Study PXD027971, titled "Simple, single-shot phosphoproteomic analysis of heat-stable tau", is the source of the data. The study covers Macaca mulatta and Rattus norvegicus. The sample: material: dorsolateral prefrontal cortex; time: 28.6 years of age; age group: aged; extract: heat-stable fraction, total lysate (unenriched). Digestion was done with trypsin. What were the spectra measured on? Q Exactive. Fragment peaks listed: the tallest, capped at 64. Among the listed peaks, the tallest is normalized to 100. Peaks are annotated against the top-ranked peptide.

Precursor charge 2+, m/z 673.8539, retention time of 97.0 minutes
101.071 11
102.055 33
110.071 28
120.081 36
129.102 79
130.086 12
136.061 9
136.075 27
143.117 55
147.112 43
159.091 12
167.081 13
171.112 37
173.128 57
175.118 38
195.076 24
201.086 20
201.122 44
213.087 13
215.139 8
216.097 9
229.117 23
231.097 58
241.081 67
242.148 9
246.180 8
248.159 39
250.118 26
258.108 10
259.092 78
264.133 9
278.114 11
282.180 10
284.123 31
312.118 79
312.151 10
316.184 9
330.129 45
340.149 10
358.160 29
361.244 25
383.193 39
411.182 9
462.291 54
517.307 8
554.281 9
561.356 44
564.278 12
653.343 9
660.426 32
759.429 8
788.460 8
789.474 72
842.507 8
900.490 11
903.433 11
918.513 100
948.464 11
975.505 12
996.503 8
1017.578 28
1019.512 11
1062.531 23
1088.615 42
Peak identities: {"a1": 102.06, "y1-H2O": 129.10, "y1-NH3": 130.09, "int. AV-CO": 143.12, "y1": 147.11, "int. AV": 171.11, "int. VT-CO": 173.13, "int. EA": 201.09, "int. VT": 201.12, "int. TI": 215.14, "int. VE": 229.12, "a2": 231.10, "b2-H2O": 241.08, "y2": 248.16, "b2": 259.09, "b3-H2O": 312.12, "int. TIT": 316.18, "b3": 330.13, "int. VEE-H2O": 340.15, "int. VEE": 358.16, "y3": 361.24, "b4-H2O": 411.18, "y4": 462.29, "y5": 561.36, "y6": 660.43, "y7": 789.47, "y8": 918.51, "y9": 1017.58, "y10": 1088.62}
Peptide call: EEAVEEVVTITK
Conf.: very high
Modifications: none; Formula: C58H99N13O23; Calculated monoisotopic mass: 1345.6977 Da; Bonds covered: 10 of 11; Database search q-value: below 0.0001; Measured neutral mass: 1345.693 Da; Order not fixed by the main ion series: none